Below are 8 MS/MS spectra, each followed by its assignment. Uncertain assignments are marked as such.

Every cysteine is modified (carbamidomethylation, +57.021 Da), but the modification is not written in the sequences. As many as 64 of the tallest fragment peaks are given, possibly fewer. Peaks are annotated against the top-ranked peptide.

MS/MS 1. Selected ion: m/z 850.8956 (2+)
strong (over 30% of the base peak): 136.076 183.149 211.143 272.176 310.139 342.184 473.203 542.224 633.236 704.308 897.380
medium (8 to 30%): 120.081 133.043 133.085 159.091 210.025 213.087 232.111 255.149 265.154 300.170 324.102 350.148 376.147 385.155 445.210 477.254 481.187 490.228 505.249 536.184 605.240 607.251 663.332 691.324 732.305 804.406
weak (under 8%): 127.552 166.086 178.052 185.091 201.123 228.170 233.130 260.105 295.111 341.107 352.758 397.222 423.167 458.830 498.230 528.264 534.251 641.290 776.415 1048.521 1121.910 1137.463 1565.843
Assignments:
- y1, 166.086
- y2, 265.154
- y7, 897.380
- b2, 300.170
- b3, 397.222
- b6, 804.406
- a2, 272.176
- a6, 776.415
- PPD internal, 310.139
- PIM internal, 342.184
- PDY internal, 376.147
- YCV internal, 423.167
- YPPD internal, 473.203
- PIMY internal, 505.249
- PPDYC internal, 633.236
- PPDYCV internal, 732.305
- immonium F, 120.081
- immonium C(cam), 133.043
- immonium Y, 136.076
- immonium W, 159.091
Hits:
1. WLPIMYPPDYCVF	leaning
Precursor neutral mass: 1699.777 Da

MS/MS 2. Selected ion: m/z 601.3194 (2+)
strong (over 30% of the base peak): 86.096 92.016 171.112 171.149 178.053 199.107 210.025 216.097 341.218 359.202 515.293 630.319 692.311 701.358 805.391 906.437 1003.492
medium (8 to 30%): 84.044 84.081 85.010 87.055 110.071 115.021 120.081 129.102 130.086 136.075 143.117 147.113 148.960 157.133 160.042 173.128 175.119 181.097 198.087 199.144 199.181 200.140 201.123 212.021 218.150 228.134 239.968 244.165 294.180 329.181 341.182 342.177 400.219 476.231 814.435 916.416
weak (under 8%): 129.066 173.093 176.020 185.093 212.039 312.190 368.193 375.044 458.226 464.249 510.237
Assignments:
- y1, 147.113
- y2, 218.150
- y4, 476.231
- y6, 692.311
- y7, 805.391
- y8, 906.437
- y9, 1003.492
- b2, 199.144
- y1-18, 129.102
- y1-17, 130.086
- y2-18, 200.140
- y2-17, 201.123
- y3-18, 329.181
- y4-18, 458.226
- a2, 171.149
- PTL-18 internal, 294.180
- PTL internal, 312.190
- immonium E-18, 84.044
- immonium K-17, 84.081
- immonium L/I, 86.096
Hits:
1. VVPTLSEEEAK	confident
Calculated mass: 1200.6238 Da | Explained intensity: 37% | Bond coverage: 7 of 10 | Organism: Mus musculus | Precursor neutral mass: 1200.624 Da

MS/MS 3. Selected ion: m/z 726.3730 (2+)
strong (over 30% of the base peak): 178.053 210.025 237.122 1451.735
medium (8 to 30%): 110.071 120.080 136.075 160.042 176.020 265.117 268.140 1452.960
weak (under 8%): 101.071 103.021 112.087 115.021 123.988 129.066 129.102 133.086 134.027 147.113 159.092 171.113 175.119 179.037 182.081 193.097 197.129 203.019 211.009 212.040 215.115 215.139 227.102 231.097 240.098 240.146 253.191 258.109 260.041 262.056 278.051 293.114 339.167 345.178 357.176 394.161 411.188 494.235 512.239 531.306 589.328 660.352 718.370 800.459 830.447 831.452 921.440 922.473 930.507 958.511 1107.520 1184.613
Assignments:
- y1, 175.119
- y4, 531.306
- y5, 660.352
- y7, 830.447
- y8, 958.511
- y10, 1184.613
- b2, 268.140
- b4, 494.235
- b8, 921.440
- b9, 1107.520
- y2-17, 215.115
- a2, 240.146
- precursor, 1451.735
- immonium Q, 101.071
- immonium R-17, 112.087
- immonium W, 159.092
Hits:
1. Q[-17.0265]RPEQGLEWIGR	doubtful
Precursor neutral mass: 1450.731 Da

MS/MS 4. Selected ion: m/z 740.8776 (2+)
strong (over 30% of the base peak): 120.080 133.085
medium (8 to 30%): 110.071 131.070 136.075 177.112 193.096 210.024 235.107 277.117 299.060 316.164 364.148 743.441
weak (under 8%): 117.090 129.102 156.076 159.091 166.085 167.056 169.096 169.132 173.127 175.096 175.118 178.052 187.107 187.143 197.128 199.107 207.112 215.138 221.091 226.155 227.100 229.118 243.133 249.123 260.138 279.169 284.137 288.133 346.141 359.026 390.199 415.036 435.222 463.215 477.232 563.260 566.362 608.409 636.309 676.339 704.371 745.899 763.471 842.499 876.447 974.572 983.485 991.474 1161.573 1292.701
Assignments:
- y1, 175.118
- y4, 563.260
- y5, 676.339
- y7, 876.447
- y8, 991.474
- y10, 1161.573
- b2, 221.091
- a2, 193.096
- immonium Y, 136.075
Hits:
1. GYVGIDSILEQMR	leaning
Precursor neutral mass: 1479.741 Da

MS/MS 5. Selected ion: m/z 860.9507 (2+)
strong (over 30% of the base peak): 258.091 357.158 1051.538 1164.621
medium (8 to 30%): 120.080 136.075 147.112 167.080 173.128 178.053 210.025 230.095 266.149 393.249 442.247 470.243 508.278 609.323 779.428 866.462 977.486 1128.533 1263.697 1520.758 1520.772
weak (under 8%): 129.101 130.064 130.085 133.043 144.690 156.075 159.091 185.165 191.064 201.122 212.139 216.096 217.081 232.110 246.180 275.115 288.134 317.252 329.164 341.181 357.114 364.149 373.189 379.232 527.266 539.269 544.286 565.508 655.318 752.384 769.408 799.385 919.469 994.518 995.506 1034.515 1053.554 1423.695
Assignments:
- y1, 147.112
- y2, 246.180
- y3, 393.249
- y4, 508.278
- y5, 609.323
- y7, 779.428
- y8, 866.462
- y9, 994.518
- y10, 1051.538
- y11, 1164.621
- y12, 1263.697
- y14, 1520.772
- b2, 201.122
- y1-18, 129.101
- y1-17, 130.085
- y9-17, 977.486
- y10-17, 1034.515
- y14-17^2+, 752.384
- b5-18, 539.269
- a2, 173.128
- QS internal, 216.096
- TD internal, 217.081
- PC-28 internal, 230.095
- PC internal, 258.091
- PCV internal, 357.158
- TDF internal, 364.149
- CVL internal, 373.189
- IPCV internal, 470.243
- PCVLG internal, 527.266
- PCVLGQ internal, 655.318
- immonium F, 120.080
- immonium C(cam), 133.043
Hits:
1. SIPCVLGQSGITDFVK	confident
Calculated mass: 1719.8866 Da | Explained intensity: 78% | Bond coverage: 12 of 15 | Organism: Mus musculus | Precursor neutral mass: 1719.887 Da

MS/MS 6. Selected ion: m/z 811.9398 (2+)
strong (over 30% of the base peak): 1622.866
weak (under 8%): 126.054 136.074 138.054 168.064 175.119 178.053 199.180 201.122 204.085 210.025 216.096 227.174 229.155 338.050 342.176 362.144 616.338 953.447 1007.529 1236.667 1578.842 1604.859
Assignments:
- y1, 175.119
- y6, 616.338
- b2, 227.174
- b10, 1007.529
- y3-17, 342.176
- a2, 199.180
- precursor, 1622.866
Hits:
1. LLISGATSLETGVPSR + a sodium ion in place of a proton (+21.982 Da) (site open)	tentative
Precursor neutral mass: 1621.865 Da

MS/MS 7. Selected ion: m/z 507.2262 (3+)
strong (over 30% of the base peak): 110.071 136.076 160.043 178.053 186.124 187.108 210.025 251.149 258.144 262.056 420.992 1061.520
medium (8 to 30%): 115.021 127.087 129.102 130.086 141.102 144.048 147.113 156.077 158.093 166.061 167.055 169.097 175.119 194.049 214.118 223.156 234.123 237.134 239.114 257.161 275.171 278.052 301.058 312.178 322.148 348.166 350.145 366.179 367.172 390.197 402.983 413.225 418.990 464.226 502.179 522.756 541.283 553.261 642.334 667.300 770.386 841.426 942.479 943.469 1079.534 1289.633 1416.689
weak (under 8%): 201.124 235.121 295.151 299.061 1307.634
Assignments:
- y1, 147.113
- y2, 275.171
- y3, 390.197
- y4, 553.261
- y5, 667.300
- b2, 251.149
- y1-18, 129.102
- y1-17, 130.086
- y2-18, 257.161
- y2-17, 258.144
- a2, 223.156
- HPS internal, 322.148
- PSDSD internal, 502.179
- immonium H, 110.071
- immonium Y, 136.076
Hits:
1. IHPSDSDTNYN[+0.9840]QK	confident
Calculated mass: 1518.6587 Da | Explained intensity: 28% | Bond coverage: 6 of 12 | Precursor neutral mass: 1518.657 Da

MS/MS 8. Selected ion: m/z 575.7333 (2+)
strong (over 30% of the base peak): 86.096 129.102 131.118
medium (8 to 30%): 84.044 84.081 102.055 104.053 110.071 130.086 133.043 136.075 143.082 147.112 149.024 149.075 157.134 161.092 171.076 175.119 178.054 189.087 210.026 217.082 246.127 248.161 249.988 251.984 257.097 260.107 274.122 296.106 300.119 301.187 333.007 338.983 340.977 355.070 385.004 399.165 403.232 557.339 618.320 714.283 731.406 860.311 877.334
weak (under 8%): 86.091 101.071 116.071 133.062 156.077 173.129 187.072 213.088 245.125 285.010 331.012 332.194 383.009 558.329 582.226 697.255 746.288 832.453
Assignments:
- y1, 133.062
- y3, 399.165
- y6, 714.283
- y7, 877.334
- b2, 274.122
- y5-18, 582.226
- y6-17, 697.255
- y7-17, 860.311
- a2, 246.127
- immonium E-18, 84.044
- immonium L/I, 86.096
- immonium E, 102.055
- immonium H, 110.071
- immonium C(cam), 133.043
- immonium Y, 136.075
Hits:
1. LCYNSNHEN	tentative
Precursor neutral mass: 1149.452 Da

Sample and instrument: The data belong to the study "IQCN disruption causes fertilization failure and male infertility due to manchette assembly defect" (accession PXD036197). Derived from Mus musculus. The study examines how loss of the IQ-motif protein IQCN causes sperm head defects and fertilization failure. Calmodulin was immunoprecipitated from testes of wild-type and Iqcn knockout mice (two per group) and co-precipitated proteins were quantified label-free by LC-MS to find calmodulin-binding proteins altered by IQCN loss. Proteins were digested with trypsin. Spectra were acquired on Q Exactive HF. Fragment peaks have been charge-reduced to 1+ wherever their charge could be determined.